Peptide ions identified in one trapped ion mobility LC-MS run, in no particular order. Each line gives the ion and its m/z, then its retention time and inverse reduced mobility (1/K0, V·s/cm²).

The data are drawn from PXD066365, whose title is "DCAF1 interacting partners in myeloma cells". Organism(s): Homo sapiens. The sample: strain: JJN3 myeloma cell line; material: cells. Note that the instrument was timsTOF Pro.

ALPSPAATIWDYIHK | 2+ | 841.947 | 100.2 min | 1.144
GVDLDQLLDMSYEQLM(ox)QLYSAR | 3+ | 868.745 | 118.8 min | 1.066
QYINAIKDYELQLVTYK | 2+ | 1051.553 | 94.3 min | 1.207
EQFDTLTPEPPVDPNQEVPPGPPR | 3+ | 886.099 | 87.8 min | 0.954
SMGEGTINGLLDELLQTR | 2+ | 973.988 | 112.9 min | 1.145
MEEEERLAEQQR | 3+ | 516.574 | 38.9 min | 0.790
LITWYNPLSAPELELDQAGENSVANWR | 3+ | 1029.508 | 111.6 min | 1.038
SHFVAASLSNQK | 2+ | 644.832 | 38.2 min | 0.927
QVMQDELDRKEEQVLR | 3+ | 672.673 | 59.1 min | 0.896
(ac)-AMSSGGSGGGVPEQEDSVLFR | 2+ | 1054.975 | 91.1 min | 1.208
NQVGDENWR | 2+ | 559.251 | 40.2 min | 0.823
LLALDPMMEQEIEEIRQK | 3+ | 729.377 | 100.1 min | 0.953
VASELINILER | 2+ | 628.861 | 92.2 min | 0.926
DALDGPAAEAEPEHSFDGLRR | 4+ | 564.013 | 68.0 min | 0.848
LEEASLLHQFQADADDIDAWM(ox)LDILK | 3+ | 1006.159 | 113.9 min | 1.034
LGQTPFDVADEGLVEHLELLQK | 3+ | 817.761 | 106.5 min | 1.024
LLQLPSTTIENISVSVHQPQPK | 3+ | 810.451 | 91.6 min | 1.014
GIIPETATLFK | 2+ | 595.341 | 90.1 min | 0.903
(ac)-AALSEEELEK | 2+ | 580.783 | 40.5 min | 0.871